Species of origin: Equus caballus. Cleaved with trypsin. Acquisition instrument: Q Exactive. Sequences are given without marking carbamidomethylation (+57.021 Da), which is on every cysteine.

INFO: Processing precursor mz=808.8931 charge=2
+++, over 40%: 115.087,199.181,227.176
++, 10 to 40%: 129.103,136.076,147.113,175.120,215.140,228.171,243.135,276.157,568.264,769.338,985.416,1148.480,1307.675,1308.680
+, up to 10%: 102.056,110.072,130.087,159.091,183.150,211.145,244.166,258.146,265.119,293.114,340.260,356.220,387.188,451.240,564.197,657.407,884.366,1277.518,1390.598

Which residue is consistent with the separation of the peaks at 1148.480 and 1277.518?
The spacing of 129.038 matches glutamate (E), whose residue mass is 129.043.

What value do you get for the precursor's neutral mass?
From (m/z − 1.00728) × 2 we get 1615.772 Da.

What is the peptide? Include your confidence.
- LLLEYTDSNYEEK | very strong, 99%

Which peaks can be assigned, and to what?
y1 at 147.11; y2 at 276.16; y4 at 568.26; y6 at 769.34; y7 at 884.37; y8 at 985.42; y9 at 1148.48; y10 at 1277.52; y11 at 1390.60; b2 at 227.18; b3 at 340.26; y1-H2O at 129.10; y1-NH3 at 130.09; y2-H2O at 258.15; y3-H2O at 387.19; a2 at 199.18; int LE-CO at 215.14; int LE at 243.14; int YT at 265.12; int EY at 293.11; int LLE at 356.22; E immonium at 102.06; Y immonium at 136.08

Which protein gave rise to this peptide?
Glutathione S-transferase (A0A3Q2I9R9), residues 19 to 31 (not unique: other genes encoding it, 5).

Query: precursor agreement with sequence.
Compared with the calculated m/z (808.8881), the error amounts to +6.1 ppm.

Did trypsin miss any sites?
Zero missed sites.

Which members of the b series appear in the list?
b2 and b3.